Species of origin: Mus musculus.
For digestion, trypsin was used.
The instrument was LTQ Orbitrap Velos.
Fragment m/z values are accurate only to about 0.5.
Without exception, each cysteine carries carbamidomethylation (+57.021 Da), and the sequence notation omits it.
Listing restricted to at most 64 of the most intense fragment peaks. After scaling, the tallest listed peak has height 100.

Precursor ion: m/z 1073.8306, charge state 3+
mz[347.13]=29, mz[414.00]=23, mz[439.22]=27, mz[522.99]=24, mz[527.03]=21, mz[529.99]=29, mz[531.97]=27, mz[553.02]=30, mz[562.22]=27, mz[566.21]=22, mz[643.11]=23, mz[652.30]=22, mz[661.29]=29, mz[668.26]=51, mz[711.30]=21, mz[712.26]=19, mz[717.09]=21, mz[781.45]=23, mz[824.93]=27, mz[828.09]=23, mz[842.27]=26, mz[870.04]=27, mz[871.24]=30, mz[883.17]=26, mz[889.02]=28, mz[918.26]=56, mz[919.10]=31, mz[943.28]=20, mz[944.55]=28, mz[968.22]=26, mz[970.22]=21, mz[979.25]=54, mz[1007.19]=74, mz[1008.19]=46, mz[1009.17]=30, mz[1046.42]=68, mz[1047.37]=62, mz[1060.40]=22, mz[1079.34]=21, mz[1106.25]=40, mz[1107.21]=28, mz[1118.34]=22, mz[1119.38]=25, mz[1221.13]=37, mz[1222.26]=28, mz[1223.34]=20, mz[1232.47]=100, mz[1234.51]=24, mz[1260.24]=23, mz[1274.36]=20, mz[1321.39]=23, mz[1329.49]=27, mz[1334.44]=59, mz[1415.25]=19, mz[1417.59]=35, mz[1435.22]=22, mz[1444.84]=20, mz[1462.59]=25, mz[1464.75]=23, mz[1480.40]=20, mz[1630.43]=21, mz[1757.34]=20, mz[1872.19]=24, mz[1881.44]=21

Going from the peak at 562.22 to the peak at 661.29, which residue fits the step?
Gap of 99.07 observed, consistent with residue mass 99.07 for valine (V).

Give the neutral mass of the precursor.
By the relation M = (m/z − 1.00728) × 3, M is 3218.470 Da.

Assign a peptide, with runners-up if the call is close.
SCCDYALHVDITHWNDSVKQEVQSLSK, 0.99

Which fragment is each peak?
347.13 is y3+, 522.99 is b4+, 562.22 is y5+, 661.29 is y6+, 870.04 is b7+, 918.26 is y8+, 919.10 is y8+ M+1, 943.28 is y16++, 979.25 is a8+, 1007.19 is b8+, 1008.19 is b8+ M+1, 1046.42 is y9+, 1106.25 is b9+, 1221.13 is b10+, 1222.26 is b10+ M+1, 1232.47 is y11+, 1329.49 is b22++ or y12-H2O+, 1334.44 is b11+

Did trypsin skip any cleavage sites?
Yes; the enzyme missed 1, after K19.

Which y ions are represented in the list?
y3, y5, y6, y8, y9, y11 and y16.

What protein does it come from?
Dihydropyrimidinase-related protein 3 (Dpysl3, Q62188), residues 131 to 157.

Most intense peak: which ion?
The peak at m/z 1232.47 is y11+: the last 11 residues (SVKQEVQSLSK), charge 1+.